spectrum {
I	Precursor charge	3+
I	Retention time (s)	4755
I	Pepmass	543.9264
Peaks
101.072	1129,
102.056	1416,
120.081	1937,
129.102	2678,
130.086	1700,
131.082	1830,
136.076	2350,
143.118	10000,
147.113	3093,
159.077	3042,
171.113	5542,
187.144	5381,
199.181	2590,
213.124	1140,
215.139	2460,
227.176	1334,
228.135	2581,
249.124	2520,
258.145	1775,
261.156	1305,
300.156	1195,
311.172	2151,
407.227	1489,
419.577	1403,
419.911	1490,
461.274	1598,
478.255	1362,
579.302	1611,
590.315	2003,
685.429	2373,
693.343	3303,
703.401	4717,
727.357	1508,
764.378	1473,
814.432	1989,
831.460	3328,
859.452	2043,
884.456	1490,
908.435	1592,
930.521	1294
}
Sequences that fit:
1. GLEFTSSGSANTETTK [high, 99%]
Molecular formula: C67H108N18O29; Monoisotopic mass: 1628.7530 Da; Intensity explained: 39%; Species: Homo sapiens; Precursor neutral mass: 1628.757 Da
Ion assignments: 102.06: immonium E; 120.08: immonium F; 129.10: y1-H2O; 130.09: y1-NH3; 143.12: a2; 147.11: y1; 171.11: b2; 300.16: b3; 478.26: y4; 579.30: y5; 693.34: y6; 764.38: y7; 908.44: y9

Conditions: This sample is of Homo sapiens origin. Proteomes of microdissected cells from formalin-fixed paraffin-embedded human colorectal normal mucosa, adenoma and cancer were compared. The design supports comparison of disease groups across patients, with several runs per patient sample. Sample details: material: colorectal tissue, microdissected cells (FFPE); clinical group: cancer. The technique used to fragment the peptides was HCD.